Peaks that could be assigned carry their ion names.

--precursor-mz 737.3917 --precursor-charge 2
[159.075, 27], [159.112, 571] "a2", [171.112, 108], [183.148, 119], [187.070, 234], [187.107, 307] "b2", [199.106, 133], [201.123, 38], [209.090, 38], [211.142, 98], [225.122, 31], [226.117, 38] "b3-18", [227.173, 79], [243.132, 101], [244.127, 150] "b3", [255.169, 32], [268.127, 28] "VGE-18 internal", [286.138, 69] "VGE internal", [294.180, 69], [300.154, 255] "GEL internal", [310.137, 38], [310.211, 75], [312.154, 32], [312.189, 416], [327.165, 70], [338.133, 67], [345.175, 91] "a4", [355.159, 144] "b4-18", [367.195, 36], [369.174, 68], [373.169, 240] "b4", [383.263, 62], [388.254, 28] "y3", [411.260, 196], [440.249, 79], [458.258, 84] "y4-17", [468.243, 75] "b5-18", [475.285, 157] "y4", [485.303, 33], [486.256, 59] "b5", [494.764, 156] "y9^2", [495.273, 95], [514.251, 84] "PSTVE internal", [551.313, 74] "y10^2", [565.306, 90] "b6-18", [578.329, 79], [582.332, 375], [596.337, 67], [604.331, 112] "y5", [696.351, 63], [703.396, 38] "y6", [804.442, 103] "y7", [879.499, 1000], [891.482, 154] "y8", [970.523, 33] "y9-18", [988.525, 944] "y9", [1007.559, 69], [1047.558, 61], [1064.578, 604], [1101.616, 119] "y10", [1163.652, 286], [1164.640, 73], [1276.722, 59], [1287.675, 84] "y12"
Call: SVGELPSTVESLQK - secure
Theoretical neutral mass: 1472.7722 Da | Precursor mass error: -2.3 ppm | Explained intensity: 46% | Organism: Homo sapiens | Residues whose order the peaks leave open: S1-V2, L12-K14

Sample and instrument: Species in the dataset: Homo sapiens and Mus musculus. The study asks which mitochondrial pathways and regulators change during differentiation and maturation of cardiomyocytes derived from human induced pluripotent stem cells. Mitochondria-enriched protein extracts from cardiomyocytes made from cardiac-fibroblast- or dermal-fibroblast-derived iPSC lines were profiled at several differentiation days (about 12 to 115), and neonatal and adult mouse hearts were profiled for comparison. Conditions of this sample: material: iPSC-derived cardiomyocytes; time: day 115 of differentiation; extract: mitochondria-enriched protein extract. Protease for the digest: trypsin. Instrument | Q Exactive.